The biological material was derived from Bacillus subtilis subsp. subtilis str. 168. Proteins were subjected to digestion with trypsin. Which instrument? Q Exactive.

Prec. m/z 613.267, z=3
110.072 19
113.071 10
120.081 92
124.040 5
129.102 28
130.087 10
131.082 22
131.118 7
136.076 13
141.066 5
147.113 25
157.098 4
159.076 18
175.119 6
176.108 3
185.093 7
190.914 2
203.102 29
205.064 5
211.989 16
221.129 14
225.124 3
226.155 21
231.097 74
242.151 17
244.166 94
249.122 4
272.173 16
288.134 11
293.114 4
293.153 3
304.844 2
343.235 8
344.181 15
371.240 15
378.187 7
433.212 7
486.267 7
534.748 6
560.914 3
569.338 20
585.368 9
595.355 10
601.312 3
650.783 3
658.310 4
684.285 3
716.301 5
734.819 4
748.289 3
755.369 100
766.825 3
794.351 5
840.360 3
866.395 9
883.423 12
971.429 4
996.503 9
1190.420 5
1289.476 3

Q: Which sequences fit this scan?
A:
1) GTFTMHM(+15.99)DHYEEVPK, fairly confident
2) GTFTM(+15.99)HMDHYEEVPK, doubtful

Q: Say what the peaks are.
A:
244.166	y(2)
120.081	Imm-F
129.102	y(1)-H2O
147.113	y(1)
131.082	a(2)
226.155	y(2)-H2O
110.072	Imm-H
159.076	b(2)
136.076	Imm-Y
883.423	y(7)-H2O
288.134	b(3)-H2O
130.087	y(1)-NH3
343.235	y(3)
716.301	y(11) 2+
141.066	b(2)-H2O
766.825	y(12) 2+
650.783	y(10) 2+
601.312	y(5)
840.360	y(13) 2+
748.289	b(12) 2+

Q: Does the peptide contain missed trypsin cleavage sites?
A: Count: 0.